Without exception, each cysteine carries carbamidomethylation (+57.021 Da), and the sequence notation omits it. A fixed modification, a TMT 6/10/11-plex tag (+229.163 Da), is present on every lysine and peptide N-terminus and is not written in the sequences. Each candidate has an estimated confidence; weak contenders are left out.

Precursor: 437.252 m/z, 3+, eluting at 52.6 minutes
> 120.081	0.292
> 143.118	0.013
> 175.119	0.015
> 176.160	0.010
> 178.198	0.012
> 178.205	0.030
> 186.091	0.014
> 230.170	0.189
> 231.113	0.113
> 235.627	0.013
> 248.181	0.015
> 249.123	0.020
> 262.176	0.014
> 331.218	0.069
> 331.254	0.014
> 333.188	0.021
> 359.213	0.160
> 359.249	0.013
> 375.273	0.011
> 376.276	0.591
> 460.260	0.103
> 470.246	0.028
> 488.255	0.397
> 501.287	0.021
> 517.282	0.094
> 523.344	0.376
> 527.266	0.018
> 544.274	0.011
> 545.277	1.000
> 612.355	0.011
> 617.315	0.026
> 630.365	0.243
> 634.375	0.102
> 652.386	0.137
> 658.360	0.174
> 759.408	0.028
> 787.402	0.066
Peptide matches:
1. EEGIEFK (0.99)
Modified residues: only the fixed ones | Intensity explained: 92% | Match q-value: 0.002 | Measured neutral mass: 1308.734 Da
Peak identities: 120.081: imm. F | 230.170: cleaved tag | 262.176: y2^2+ | 331.218: a1 | 359.213: b1 | 359.249: y1-NH3 | 376.276: y1 | 460.260: a2 | 470.246: b2-H2O | 488.255: b2 | 517.282: a3 | 523.344: y2 | 527.266: b3-H2O | 545.277: b3 | 630.365: a4 | 634.375: y3-H2O | 652.386: y3 | 658.360: b4 | 759.408: a5 | 787.402: b5

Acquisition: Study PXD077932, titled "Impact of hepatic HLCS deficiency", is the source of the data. Biological source: Mus musculus. Recorded for this sample: run type: fraction series; material: liver; genotype: Hlcs floxed; time: 24 h fasted; tmt mix: eGFP-injected control and iCre-injected Hlcs liver knockout; fraction: 18. Protease: trypsin. Acquired on Orbitrap Fusion Lumos with HCD.